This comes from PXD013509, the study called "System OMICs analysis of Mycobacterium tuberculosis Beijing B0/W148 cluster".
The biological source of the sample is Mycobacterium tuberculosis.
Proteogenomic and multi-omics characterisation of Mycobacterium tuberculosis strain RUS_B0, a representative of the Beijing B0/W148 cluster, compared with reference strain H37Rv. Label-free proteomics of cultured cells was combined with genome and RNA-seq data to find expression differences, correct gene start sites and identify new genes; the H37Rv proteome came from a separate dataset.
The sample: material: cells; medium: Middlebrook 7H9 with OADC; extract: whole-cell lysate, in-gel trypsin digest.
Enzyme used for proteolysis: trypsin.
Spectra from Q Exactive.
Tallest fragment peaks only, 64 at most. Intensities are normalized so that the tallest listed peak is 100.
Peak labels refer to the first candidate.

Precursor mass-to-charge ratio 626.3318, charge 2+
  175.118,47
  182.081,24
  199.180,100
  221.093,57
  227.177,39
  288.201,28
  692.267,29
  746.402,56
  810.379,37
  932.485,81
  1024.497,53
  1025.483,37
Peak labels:
m/z 175.118: y1
m/z 221.093: b2
m/z 288.201: y2
m/z 746.402: y6
Top candidate: YGVSVDTIELR
Confidence in the match: highly likely
PTMs: none
Formula: C55H90N14O19
Precursor error: -1.3 ppm
Matched intensity: 32%
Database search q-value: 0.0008
Neutral mass: 1250.649 Da
Order taken from the database: Y1-G2, V3-V5, D6-E9